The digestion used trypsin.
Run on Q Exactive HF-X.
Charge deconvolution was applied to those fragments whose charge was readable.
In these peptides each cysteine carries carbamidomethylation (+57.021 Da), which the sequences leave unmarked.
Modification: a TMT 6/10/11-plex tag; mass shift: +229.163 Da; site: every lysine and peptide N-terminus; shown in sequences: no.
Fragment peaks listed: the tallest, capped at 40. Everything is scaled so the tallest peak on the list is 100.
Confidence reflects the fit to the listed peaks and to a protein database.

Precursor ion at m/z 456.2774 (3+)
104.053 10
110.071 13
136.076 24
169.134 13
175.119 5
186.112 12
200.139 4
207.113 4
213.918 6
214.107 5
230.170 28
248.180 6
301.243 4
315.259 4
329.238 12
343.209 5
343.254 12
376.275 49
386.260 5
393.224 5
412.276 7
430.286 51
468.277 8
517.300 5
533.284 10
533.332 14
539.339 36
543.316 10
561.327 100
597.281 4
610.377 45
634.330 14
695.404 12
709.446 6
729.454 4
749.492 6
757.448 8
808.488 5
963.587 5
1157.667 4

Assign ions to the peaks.
376.28  y_1
539.34  y_2
610.38  y_3
709.45  y_4
329.24  b_1
430.29  b_2
561.33  b_3
757.45  b_5
412.28  b_2-H2O
543.32  b_3-H2O
301.24  a_1
533.33  a_3
729.45  a_5
104.05  M immonium
136.08  Y immonium
230.17  tag ion

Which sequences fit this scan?
VTMPVAYK
Assignment confidence: 99%
Other candidates: -

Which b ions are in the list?
b1, b2, b3 and b5.

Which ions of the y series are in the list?
y1, y2, y3 and y4.

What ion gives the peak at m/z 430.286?
It is b_2 at m/z 430.286: the first 2 residues (VT), charge 1+.